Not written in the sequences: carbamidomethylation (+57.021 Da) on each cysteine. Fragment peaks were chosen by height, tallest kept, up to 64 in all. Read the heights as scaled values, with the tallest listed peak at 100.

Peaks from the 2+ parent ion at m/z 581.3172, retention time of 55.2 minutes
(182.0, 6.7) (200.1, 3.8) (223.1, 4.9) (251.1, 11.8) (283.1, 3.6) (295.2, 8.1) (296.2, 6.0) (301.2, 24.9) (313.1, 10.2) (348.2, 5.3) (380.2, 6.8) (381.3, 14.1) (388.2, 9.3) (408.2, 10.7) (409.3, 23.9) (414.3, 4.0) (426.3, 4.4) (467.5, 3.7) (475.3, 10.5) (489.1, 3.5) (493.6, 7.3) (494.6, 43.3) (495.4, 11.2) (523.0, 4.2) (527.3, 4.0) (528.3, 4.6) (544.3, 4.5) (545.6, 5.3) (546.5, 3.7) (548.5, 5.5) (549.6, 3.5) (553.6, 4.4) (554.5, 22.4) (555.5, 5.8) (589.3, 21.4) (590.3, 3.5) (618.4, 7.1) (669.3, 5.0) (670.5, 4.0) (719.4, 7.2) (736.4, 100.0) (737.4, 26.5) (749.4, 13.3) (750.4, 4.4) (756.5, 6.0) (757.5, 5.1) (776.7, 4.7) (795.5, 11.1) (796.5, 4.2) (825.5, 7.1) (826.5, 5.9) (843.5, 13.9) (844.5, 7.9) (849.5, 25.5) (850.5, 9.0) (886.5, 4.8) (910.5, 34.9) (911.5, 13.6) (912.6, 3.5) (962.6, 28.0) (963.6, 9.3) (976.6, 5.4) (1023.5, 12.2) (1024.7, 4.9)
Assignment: QALIFNSSPGK (prob. 99%)
PTMs: none | Elemental formula: C52H84N14O16 | Theoretical neutral mass: 1160.6190 Da | Mass error: +0.8 ppm | Protein: Valine--tRNA ligase (valS, Q5ZZL4) | Protein's organism: Mesomycoplasma hyopneumoniae | Neutral mass: 1160.620 Da | Order not fixed by the main ion series: Q1-A2, P9-K11
Interpreted peaks: 301.2 y3+ +PGK | 388.2 y4+ +S | 475.3 y5+ +S | 589.3 y6+ +N | 736.4 y7+ +F | 849.5 y8+ +I | 962.6 y9+ +L | 200.1 b2+ +QA | 313.1 b3+ +L | 426.3 b4+ +I | 283.1 y3-H2O+ | 719.4 y7-NH3+ | 182.0 b2-H2O+ | 295.2 b3-H2O+ | 408.2 b4-H2O+ | 409.3 b4-NH3+ | 669.3 b6-H2O+ | 756.5 b7-H2O+ | 843.5 b8-H2O+ | 590.3 y6+ isotope | 737.4 y7+ isotope | 850.5 y8+ isotope | 963.6 y9+ isotope

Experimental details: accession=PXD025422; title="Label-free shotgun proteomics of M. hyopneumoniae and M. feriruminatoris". Organisms in this study: Mesomycoplasma hyopneumoniae 232 and Mycoplasma feriruminatoris. Sample conditions: strain: 232; material: cells; medium: Hayflick medium without glucose with 0.5% sodium pyruvate; time: 48 h growth. The digesting enzyme was trypsin. Measured on LTQ Orbitrap Velos (CID). Fragments were measured at unit resolution, so match them within 0.5 m/z.